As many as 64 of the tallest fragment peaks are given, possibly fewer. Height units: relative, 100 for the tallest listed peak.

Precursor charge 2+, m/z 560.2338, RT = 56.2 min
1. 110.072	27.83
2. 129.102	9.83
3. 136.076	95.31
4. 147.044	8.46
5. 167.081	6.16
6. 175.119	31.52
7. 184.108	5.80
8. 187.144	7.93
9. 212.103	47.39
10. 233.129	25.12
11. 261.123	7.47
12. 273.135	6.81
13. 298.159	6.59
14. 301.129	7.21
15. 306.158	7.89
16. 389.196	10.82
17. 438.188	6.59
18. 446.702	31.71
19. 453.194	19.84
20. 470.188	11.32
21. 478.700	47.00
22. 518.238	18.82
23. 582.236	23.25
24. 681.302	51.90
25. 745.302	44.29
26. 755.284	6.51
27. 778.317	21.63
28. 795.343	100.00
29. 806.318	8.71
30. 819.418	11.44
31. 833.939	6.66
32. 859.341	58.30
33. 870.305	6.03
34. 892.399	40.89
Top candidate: YPNYEM(+15.99)MR
Conf.: probable
Runners-up: YPNYEMM(+15.99)R, outside chance
These differ only in where the modification sits.
Formula: C48H70N12O15S2
Monoisotopic mass: 1118.4525 Da
Bond coverage: 7 of 7
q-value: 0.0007
Neutral mass: 1118.453 Da
Stretches of unproven order: none
Annotated peaks for the first candidate: 136.076 is immonium Y; 175.119 is y1; 184.108 is int. PN-CO; 212.103 is int. PN; 233.129 is a2; 261.123 is b2; 306.158 is y2; 389.196 is y3-CH4SO; 446.702 is y7-CH4SO(2+); 453.194 is y3; 470.188 is y7-NH3(2+); 478.700 is y7(2+); 518.238 is y4-CH4SO; 582.236 is y4; 681.302 is y5-CH4SO; 745.302 is y5; 795.343 is y6-CH4SO; 859.341 is y6; 892.399 is y7-CH4SO

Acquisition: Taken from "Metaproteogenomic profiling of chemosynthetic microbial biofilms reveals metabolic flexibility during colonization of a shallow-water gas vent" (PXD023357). Experimental condition: organism: microbial mat metagenome (Epsilon- and Gammaproteobacteria); material: filamentous microbial biofilm; setting: shallow-water marine gas vent, about 3 m depth; extract: total protein, Laemmli buffer and urea, in-gel trypsin digest; method: label-free nanoLC-MS/MS, C18, Q Exactive HF, data-dependent acquisition. The protease here was trypsin.